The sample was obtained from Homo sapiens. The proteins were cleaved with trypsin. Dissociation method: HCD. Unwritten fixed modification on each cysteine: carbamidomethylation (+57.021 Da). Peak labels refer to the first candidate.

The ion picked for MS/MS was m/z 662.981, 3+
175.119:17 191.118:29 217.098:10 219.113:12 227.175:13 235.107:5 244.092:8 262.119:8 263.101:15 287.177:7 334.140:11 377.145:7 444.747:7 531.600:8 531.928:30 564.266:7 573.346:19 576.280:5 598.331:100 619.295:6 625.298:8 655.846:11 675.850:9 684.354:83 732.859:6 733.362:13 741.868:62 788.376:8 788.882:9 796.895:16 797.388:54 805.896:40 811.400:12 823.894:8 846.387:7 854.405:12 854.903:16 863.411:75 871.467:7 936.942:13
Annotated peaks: 175.12 y1, 573.35 y4, 287.18 y4^2, 444.75 y7^2, 598.33 y10^2, 655.85 y11^2, 684.35 y12^2, 741.87 y13^2, 805.90 y14^2, 863.41 y15^2, 936.94 y16^2, 262.12 b2, 377.15 b3, 871.47 y7-NH3, 732.86 y13-H2O^2, 733.36 y13-NH3^2, 796.90 y14-H2O^2, 797.39 y14-NH3^2, 854.41 y15-H2O^2, 854.90 y15-NH3^2, 235.11 int(FD-CO), 244.09 int(DQ), 263.10 int(FD)
First choice: [+43.0058]-AFDQDGDGHITVDELRR
Probability: 99%
Could also be: none
Calculated mass: 1985.9191 Da
Matched intensity: 76%
Protein: Calmodulin-like protein 5 (CALML5, Q9NZT1)
Position in protein: 89-105
Taxon: Homo sapiens
Neutral mass: 1985.921 Da
Order not shown by the fragments: G8-I10, T11-D13, E14-R16